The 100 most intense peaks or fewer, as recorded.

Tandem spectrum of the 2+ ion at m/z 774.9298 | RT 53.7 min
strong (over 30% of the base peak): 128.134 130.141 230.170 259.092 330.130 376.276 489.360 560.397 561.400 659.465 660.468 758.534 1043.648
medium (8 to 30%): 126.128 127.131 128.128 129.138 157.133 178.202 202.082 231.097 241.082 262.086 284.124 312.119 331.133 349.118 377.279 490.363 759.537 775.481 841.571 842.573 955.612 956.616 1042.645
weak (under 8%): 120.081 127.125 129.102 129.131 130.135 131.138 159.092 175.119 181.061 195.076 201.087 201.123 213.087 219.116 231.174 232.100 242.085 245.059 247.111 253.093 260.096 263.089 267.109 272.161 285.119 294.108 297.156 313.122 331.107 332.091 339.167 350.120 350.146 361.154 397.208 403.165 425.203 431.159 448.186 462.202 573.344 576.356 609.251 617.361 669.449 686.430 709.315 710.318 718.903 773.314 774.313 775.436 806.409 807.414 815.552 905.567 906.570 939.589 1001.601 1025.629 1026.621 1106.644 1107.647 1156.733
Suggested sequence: EEAISNM(ox)VVALK(tmt)
Match confidence: confident, 99%
Other contenders: none found
Chemical formula: C64[13C]4H118N15[15N]O22S; Theoretical neutral mass: 1547.8432 Da; Share of listed intensity explained: 80%; Bond coverage: 9 of 11; Neutral mass: 1547.845 Da
Fragment matches: 126.128 is tag reporter, 127.125 is tag reporter, 127.131 is tag reporter, 128.128 is tag reporter, 128.134 is tag reporter, 129.131 is tag reporter, 129.138 is tag reporter, 130.135 is tag reporter, 130.141 is tag reporter, 131.138 is tag reporter, 201.087 is int(EA), 201.123 is int(IS), 202.082 is int(SN), 219.116 is int(M(ox)V-CO), 230.170 is intact tag, 231.097 is a(2), 231.174 is intact tag M+1, 232.100 is a(2) M+1, 241.082 is b(2)-H2O, 242.085 is b(2)-H2O M+1, 247.111 is int(M(ox)V), 259.092 is b(2), 260.096 is b(2) M+1, 262.086 is int(NM(ox)), 263.089 is int(NM(ox)) M+1, 272.161 is int(AIS), 312.119 is b(3)-H2O, 313.122 is b(3)-H2O M+1, 330.130 is b(3), 331.107 is int(SNM(ox)-H2O), 331.133 is b(3) M+1, 349.118 is int(SNM(ox)), 350.120 is int(SNM(ox)) M+1, 361.154 is int(NM(ox)V), 376.276 is y(1), 377.279 is y(1) M+1, 425.203 is b(4)-H2O, 448.186 is int(SNM(ox)V), 462.202 is int(ISNM(ox)), 489.360 is y(2), 490.363 is y(2) M+1, 560.397 is y(3), 561.400 is y(3) M+1, 659.465 is y(4), 660.468 is y(4) M+1, 758.534 is y(5), 759.537 is y(5) M+1, 773.314 is b(7)-H2O, 774.313 is b(7)-H2O M+1, 841.571 is y(6)-CH4SO, 905.567 is y(6), 955.612 is y(7)-CH4SO, 1042.645 is y(8)-CH4SO, 1106.644 is y(8)

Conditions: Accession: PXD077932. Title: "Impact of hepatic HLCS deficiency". Organism of origin: Mus musculus. The digesting enzyme was trypsin. Instrument: Orbitrap Fusion Lumos, HCD.